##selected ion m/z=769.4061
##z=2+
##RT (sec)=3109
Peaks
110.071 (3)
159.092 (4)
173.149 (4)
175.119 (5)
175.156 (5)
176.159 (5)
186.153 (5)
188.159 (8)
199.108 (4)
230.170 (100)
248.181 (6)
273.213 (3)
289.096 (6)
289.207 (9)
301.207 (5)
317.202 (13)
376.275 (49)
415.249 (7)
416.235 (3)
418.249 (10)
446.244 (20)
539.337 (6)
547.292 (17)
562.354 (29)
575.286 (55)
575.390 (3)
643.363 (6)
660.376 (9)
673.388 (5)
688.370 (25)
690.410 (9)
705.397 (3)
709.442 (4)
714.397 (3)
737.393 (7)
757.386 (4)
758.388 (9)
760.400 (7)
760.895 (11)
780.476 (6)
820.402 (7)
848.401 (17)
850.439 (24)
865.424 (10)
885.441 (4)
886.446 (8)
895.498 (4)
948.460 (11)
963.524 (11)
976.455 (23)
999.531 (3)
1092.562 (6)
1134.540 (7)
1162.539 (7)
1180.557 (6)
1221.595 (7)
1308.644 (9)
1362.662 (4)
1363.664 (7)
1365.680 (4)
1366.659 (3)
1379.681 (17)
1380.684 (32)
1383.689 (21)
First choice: [+229.1629]-SEEIC[+57.0215]QWK[+229.1629] (0.99)
PTMs: a TMT 6/10/11-plex tag on the N-terminus, carbamidomethylation on C5 and a TMT 6/10/11-plex tag on K8; Elemental formula: C62[13C]8H110N14[15N]2O20S; Calculated mass: 1536.8012 Da; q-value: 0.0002; Precursor neutral mass: 1536.798 Da
Assigned peaks:
- y(1), 376.275
- y(2), 562.354
- y(3), 690.410
- y(4), 850.439
- y(5), 963.524
- y(6), 1092.562
- y(7), 1221.595
- b(1), 317.202
- b(2), 446.244
- b(3), 575.286
- b(4), 688.370
- b(5), 848.401
- b(6), 976.455
- b(7), 1162.539
- y(3)-NH3, 673.388
- a(1), 289.207
- a(2), 418.249
- a(3), 547.292
- a(4), 660.376
- a(5), 820.402
- a(6), 948.460
- a(7), 1134.540
- prec-H2O++, 760.400
- prec-NH3++, 760.895
- internal C[+57.0215]Q, 289.096
- immonium W, 159.092
- intact tag, 230.170

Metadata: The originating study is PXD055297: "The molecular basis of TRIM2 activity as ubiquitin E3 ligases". The study's record names Homo sapiens and Mus musculus. Recorded for this sample: method: TMT isobaric labelling, high pH reversed-phase fractionation, nanoLC-MS/MS DDA; fraction: fraction 10. Protease used: trypsin. Fragmentation used: HCD.